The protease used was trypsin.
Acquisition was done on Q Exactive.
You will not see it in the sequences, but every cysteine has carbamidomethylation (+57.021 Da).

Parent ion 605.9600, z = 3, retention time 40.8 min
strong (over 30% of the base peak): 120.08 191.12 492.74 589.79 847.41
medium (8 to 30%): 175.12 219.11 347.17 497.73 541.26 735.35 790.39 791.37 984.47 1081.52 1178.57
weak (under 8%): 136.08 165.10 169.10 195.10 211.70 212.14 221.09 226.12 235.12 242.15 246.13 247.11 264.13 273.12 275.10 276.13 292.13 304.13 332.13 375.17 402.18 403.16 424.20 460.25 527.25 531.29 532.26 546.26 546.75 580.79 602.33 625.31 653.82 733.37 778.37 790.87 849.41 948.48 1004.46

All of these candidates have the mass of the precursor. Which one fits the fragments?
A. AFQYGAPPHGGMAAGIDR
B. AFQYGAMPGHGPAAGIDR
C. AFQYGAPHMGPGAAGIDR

Answer: A (AFQYGAPPHGGMAAGIDR). Matches (b and y ions) = 18 for A, 11 for B and 13 for C.

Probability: 99%
Interpreted peaks: imm(F) 120.08; imm(Y) 136.08; AP internal 169.10; y1 175.12; a2 191.12; b2 219.11; YG internal 221.09; GAP internal 226.12; PH internal 235.12; AGI internal 242.15; QY-CO internal 264.13; y2-NH3 273.12; FQ internal 276.13; QY internal 292.13; b3 347.17; y4 460.25; y10²⁺ 492.74; y5 531.29; y11-H2O²⁺ 532.26; y11²⁺ 541.26; y12-H2O²⁺ 580.79; y12²⁺ 589.79; y6 602.33; y13²⁺ 625.31; y14²⁺ 653.82; y7 733.37; b7 735.35; y8 790.39; y16-NH3²⁺ 790.87; y16-NH3²⁺ 13C 791.37; y9 847.41; y10 984.47; y11 1081.52; y12 1178.57